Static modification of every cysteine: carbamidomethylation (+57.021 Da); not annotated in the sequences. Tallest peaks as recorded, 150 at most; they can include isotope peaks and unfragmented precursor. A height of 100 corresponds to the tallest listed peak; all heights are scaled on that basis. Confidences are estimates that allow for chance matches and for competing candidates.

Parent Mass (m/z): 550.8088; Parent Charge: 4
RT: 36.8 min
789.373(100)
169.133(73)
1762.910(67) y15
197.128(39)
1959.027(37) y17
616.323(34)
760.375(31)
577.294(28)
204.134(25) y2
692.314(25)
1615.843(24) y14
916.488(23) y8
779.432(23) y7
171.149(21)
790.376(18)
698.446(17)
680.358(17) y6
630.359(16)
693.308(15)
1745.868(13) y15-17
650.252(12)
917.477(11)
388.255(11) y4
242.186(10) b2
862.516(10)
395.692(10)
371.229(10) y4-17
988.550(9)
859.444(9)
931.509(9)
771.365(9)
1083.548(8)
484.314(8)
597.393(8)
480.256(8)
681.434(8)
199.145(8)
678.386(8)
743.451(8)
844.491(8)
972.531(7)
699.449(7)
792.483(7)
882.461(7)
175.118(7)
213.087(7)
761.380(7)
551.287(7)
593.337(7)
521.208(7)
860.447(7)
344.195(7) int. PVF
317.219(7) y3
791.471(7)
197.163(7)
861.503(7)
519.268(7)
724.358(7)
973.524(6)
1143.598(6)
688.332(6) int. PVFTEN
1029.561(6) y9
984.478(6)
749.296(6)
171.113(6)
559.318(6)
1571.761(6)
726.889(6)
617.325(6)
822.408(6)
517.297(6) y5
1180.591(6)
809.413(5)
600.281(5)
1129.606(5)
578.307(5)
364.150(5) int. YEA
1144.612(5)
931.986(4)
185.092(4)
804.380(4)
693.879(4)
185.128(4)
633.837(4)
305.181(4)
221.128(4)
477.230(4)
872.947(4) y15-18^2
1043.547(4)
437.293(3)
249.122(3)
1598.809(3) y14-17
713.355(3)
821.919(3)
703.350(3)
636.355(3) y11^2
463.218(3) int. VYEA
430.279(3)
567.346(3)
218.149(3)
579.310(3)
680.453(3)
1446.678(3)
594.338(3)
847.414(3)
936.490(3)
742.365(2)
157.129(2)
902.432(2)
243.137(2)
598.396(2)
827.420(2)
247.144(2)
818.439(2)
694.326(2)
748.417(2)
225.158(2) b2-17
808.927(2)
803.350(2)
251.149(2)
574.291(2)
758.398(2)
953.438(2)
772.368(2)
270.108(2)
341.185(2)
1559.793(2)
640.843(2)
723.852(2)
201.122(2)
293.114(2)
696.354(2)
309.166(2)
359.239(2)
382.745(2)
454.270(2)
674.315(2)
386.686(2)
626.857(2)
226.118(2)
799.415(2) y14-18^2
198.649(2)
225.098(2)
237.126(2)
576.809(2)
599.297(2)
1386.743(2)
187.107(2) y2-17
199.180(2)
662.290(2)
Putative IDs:
1) IKPVFTENKNIHVYEAIGK: very strong, 99%
Elemental formula: C102H162N26O28
Error: +0.4 ppm
Source protein: Biotin carboxylase (SMACR_09567, A0A8S8ZG96)
Observed mass: 2199.206 Da
Apparently also in the isolation window: KLEIITYPDGSQSAK [z=3] - y2 218.149, y3 305.181, b4 484.314, y6 577.294, b5 597.393, b6 698.446, y8 789.373, b7 861.503

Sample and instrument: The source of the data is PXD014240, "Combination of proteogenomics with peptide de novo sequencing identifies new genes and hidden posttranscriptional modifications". Sample species: Sordaria macrospora. Sample conditions: strain: R19027 (wild type); genotype: wild type; genome: PRJNA391581; material: mycelium; time: 7 days; medium: BMM liquid medium; method: trypsin digestion, pH 8. Proteins were cut into peptides with trypsin.